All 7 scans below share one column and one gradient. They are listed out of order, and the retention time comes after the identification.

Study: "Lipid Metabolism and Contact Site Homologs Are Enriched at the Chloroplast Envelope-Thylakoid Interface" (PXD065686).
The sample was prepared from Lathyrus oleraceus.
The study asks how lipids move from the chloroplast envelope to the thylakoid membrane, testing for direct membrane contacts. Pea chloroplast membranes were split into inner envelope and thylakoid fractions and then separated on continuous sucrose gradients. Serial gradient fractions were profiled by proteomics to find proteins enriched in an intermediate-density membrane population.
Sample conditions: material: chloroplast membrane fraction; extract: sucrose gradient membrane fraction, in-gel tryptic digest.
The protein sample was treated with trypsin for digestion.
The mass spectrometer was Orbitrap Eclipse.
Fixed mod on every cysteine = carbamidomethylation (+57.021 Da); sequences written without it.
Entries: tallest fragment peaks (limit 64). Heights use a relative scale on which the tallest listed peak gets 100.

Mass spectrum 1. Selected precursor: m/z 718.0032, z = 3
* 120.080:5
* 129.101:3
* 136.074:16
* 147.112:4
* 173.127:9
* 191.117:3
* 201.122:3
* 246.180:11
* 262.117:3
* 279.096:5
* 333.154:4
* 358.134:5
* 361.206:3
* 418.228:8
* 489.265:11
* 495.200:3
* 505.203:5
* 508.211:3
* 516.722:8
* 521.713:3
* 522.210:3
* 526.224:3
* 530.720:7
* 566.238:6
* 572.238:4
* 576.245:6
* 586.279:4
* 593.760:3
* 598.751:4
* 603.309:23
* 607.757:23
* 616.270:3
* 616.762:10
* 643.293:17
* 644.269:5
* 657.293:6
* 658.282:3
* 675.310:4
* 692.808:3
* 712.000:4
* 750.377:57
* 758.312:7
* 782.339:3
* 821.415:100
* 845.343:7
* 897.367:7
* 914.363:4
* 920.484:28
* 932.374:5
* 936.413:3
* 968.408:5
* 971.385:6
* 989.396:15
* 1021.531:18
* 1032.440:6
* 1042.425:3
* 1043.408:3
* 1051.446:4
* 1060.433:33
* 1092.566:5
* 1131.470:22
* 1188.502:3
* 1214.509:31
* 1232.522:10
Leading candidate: YDLDHNSSGAATVAFNAGDVK (confidence 99%)
Identified fragments: imm(F) at 120.080, y1-H2O+ at 129.101, imm(Y) at 136.074, y1+ at 147.112, int TV-CO at 173.127, int TV at 201.122, y2+ at 246.180, int FN at 262.117, b2+ at 279.096, int AFN at 333.154, int NAGD at 358.134, y3+ at 361.206, y4+ at 418.228, y5+ at 489.265, b9++ at 495.200, b10-H2O++ at 521.713, b10-NH3++ at 522.210, b10++ at 530.720, b11++ at 566.238, y6-NH3+ at 586.279, y6+ at 603.309, b12-H2O++ at 607.757, a5+ at 616.270, b12++ at 616.762, b5+ at 644.269, b13-H2O++ at 657.293, b14-H2O++ at 692.808, precursor-H2O+++ at 712.000, y7+ at 750.377, b6+ at 758.312, y8+ at 821.415, b7+ at 845.343, b8-H2O+ at 914.363, y9+ at 920.484, b8+ at 932.374, b9-H2O+ at 971.385, b9+ at 989.396, y10+ at 1021.531, a10+ at 1032.440, b10-H2O+ at 1042.425, b10-NH3+ at 1043.408, b10+ at 1060.433, y11+ at 1092.566, b11+ at 1131.470, b12-H2O+ at 1214.509, b12+ at 1232.522
Eluted at 60.2 min

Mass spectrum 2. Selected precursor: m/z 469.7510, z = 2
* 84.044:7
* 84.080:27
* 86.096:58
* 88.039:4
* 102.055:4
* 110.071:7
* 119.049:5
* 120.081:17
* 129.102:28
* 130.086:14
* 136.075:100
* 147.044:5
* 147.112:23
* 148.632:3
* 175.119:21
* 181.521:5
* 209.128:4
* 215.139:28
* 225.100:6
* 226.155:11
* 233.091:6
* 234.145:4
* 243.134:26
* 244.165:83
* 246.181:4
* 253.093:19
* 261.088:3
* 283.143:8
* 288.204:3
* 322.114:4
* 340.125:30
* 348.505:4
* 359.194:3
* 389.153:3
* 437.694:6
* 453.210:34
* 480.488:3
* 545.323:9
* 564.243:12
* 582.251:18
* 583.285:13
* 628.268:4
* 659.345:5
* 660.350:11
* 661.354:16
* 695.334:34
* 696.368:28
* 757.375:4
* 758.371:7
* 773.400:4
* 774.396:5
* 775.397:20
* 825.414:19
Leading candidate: IEISHDPK (confidence 99%)
Identified fragments: imm(E-H2O) at 84.044, imm(K-NH3) at 84.080, imm(L/I) at 86.096, imm(D) at 88.039, imm(E) at 102.055, imm(H) at 110.071, y1-H2O+ at 129.102, y1-NH3+ at 130.086, y1+ at 147.112, a2+ at 215.139, int SH at 225.100, y2-H2O+ at 226.155, b2+ at 243.134, y2+ at 244.165, int HD at 253.093, y5-H2O++ at 283.143, int SHD-H2O at 322.114, int SHD at 340.125, y3+ at 359.194, int ISHD at 453.210, y5+ at 583.285, b6+ at 695.334, y6+ at 696.368, y7+ at 825.414
Eluted at 14.6 min

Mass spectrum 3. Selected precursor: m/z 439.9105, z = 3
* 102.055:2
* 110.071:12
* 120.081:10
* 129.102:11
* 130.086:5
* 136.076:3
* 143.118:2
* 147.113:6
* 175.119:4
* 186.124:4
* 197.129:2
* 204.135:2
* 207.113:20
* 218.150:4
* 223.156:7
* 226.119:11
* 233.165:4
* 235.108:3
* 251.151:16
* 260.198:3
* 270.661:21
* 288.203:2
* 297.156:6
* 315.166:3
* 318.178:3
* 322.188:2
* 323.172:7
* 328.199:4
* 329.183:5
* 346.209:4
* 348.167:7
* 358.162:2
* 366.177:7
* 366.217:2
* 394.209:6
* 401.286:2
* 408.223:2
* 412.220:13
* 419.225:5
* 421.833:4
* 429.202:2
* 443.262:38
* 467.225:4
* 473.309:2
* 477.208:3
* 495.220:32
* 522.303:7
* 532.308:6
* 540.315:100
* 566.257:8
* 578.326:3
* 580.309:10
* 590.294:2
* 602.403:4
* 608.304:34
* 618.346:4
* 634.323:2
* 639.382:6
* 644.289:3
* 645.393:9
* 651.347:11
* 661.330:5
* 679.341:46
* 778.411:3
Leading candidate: HLDELAVPPQAK (confidence 99%)
Identified fragments: imm(E) at 102.055, imm(H) at 110.071, y1-H2O+ at 129.102, y1-NH3+ at 130.086, y1+ at 147.113, int VP at 197.129, y2+ at 218.150, a2+ at 223.156, int PQ at 226.119, b2+ at 251.151, y5++ at 270.661, int PQA at 297.156, int PPQ at 323.172, y3-H2O+ at 328.199, y3-NH3+ at 329.183, y3+ at 346.209, b3-H2O+ at 348.167, int LDE at 358.162, b3+ at 366.177, int PPQA at 394.209, y4+ at 443.262, a4+ at 467.225, b4-H2O+ at 477.208, b4+ at 495.220, y5+ at 540.315, a5+ at 580.309, b5-H2O+ at 590.294, b5+ at 608.304, y6+ at 639.382, a6+ at 651.347, b6-H2O+ at 661.330, b6+ at 679.341, b7+ at 778.411
Further peaks fit a co-eluting peptide: SFLLTNGK (2+, m/z 440.25): y2+ at 204.135, b2+ at 235.108, y3+ at 318.178, y4+ at 419.225, y5+ at 532.308, y6+ at 645.393
Eluted at 41.0 min

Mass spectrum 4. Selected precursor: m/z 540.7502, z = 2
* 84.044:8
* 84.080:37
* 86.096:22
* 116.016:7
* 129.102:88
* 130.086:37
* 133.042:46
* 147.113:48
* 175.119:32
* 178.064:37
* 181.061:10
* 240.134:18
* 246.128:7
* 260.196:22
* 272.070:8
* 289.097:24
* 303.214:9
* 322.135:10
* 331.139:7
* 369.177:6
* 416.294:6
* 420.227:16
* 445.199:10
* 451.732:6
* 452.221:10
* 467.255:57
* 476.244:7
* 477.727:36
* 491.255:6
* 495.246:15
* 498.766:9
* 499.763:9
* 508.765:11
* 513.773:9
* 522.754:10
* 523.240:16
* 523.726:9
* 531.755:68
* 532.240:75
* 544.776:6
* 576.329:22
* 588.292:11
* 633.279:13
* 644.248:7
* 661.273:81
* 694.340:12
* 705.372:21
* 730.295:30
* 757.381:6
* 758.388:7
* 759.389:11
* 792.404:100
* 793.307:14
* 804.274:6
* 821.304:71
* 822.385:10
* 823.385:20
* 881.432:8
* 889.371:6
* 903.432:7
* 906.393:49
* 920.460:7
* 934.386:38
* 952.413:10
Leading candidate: RCQSECLK (confidence 99%)
Identified fragments: imm(E-H2O) at 84.044, imm(K-NH3) at 84.080, imm(L/I) at 86.096, y1-H2O+ at 129.102, y1-NH3+ at 130.086, imm(C(cam)) at 133.042, y1+ at 147.113, y2+ at 260.196, b5-H2O++ at 322.135, b5++ at 331.139, y3+ at 420.227, b3+ at 445.199, a5+ at 633.279, b5-NH3+ at 644.248, b5+ at 661.273, a6+ at 793.307, b6-NH3+ at 804.274, b6+ at 821.304, a7+ at 906.393, b7+ at 934.386
Eluted at 11.5 min

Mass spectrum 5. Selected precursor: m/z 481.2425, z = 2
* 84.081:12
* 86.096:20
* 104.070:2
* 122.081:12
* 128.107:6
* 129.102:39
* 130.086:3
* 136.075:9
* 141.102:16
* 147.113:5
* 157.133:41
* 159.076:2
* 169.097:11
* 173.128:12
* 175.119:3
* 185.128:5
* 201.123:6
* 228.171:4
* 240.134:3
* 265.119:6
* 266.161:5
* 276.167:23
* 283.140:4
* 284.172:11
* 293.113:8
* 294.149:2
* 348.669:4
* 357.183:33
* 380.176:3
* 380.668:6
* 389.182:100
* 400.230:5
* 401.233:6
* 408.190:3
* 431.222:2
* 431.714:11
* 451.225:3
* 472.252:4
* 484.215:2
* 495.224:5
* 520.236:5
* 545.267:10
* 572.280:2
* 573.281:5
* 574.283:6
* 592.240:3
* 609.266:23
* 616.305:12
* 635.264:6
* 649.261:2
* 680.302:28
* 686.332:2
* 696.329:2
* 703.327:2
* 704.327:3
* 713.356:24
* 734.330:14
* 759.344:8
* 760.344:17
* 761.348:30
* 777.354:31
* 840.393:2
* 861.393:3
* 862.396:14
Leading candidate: AIPANSNM(+15.99)K (confidence 99%)
Identified fragments: imm(K-NH3) at 84.081, imm(L/I) at 86.096, y1-H2O+ at 129.102, y1-NH3+ at 130.086, int PA-CO at 141.102, y1+ at 147.113, a2+ at 157.133, int PA at 169.097, b2+ at 185.128, int PAN at 283.140, y2+ at 294.149, y7-CH4SO++ at 357.183, y7-H2O++ at 380.176, y7-NH3++ at 380.668, y7++ at 389.182, y3+ at 408.190, y4-CH4SO+ at 431.222, int PANSN at 484.215, y4+ at 495.224, y5-CH4SO+ at 545.267, y5-NH3+ at 592.240, y5+ at 609.266, y6-CH4SO+ at 616.305, y6+ at 680.302, y7-CH4SO+ at 713.356, y7-H2O+ at 759.344, y7+ at 777.354
Eluted at 11.7 min

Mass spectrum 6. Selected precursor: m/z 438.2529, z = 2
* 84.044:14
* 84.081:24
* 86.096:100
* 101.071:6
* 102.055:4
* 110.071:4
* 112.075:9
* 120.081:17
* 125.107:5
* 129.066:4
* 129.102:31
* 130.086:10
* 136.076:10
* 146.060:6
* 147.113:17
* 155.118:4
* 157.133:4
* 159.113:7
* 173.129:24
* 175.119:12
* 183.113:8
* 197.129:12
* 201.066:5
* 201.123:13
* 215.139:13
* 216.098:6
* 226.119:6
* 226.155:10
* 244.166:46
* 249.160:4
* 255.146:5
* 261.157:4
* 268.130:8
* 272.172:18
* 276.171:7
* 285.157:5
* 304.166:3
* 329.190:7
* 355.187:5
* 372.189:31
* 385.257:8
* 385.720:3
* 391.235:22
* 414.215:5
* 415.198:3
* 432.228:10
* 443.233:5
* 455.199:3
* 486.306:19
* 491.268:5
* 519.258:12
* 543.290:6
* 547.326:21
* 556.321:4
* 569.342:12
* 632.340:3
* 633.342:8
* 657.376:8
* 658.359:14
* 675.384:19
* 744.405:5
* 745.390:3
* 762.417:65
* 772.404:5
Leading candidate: ISGNLFPK (confidence 99%)
Identified fragments: imm(K-NH3) at 84.081, imm(L/I) at 86.096, imm(F) at 120.081, y1-H2O+ at 129.102, y1-NH3+ at 130.086, y1+ at 147.113, a2+ at 173.129, b2-H2O+ at 183.113, b2+ at 201.123, y2-H2O+ at 226.155, y2+ at 244.166, int GNL at 285.157, b4+ at 372.189, y3+ at 391.235, int GNLF at 432.228, y4-H2O+ at 486.306, b6+ at 632.340, y6-NH3+ at 658.359, y6+ at 675.384, y7-H2O+ at 744.405, y7-NH3+ at 745.390, y7+ at 762.417
Eluted at 25.8 min

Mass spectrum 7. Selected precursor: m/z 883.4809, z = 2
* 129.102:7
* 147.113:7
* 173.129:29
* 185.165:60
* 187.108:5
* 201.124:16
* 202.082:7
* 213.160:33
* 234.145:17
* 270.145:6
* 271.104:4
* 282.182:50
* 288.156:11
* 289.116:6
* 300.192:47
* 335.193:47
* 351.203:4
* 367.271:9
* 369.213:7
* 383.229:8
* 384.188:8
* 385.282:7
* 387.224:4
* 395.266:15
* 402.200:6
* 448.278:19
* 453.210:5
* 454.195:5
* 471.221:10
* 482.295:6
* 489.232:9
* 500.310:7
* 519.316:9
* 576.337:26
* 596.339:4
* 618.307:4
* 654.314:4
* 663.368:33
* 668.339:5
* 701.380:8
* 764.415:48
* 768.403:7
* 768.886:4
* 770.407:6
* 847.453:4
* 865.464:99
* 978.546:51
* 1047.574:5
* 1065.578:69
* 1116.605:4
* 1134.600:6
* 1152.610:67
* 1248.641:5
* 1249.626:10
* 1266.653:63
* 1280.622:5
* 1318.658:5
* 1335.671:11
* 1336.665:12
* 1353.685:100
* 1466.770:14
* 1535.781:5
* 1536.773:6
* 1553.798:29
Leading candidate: LVSLSNSSLTTSGAITSK (confidence 99%)
Identified fragments: y1-H2O+ at 129.102, y1+ at 147.113, int SL-CO at 173.129, a2+ at 185.165, int VS at 187.108, int SL at 201.124, int SN at 202.082, b2+ at 213.160, y2+ at 234.145, int SLS-H2O at 270.145, int SNS-H2O at 271.104, b3-H2O+ at 282.182, int SLS at 288.156, int SNS at 289.116, b3+ at 300.192, y3+ at 335.193, int VSLS at 387.224, b4-H2O+ at 395.266, int SLSN at 402.200, y4+ at 448.278, b5-H2O+ at 482.295, b5+ at 500.310, y5+ at 519.316, y6+ at 576.337, b6-H2O+ at 596.339, y7+ at 663.368, y14-H2O++ at 668.339, b7+ at 701.380, y8+ at 764.415, y16-H2O++ at 768.403, y16-NH3++ at 768.886, b8-H2O+ at 770.407, y9-H2O+ at 847.453, y9+ at 865.464, y10+ at 978.546, y11-H2O+ at 1047.574, y11+ at 1065.578, y12-H2O+ at 1134.600, y12+ at 1152.610, y13-H2O+ at 1248.641, y13-NH3+ at 1249.626, y13+ at 1266.653, y14-H2O+ at 1335.671, y14-NH3+ at 1336.665, y14+ at 1353.685, y15+ at 1466.770, y16-H2O+ at 1535.781, y16-NH3+ at 1536.773, y16+ at 1553.798
Eluted at 64.5 min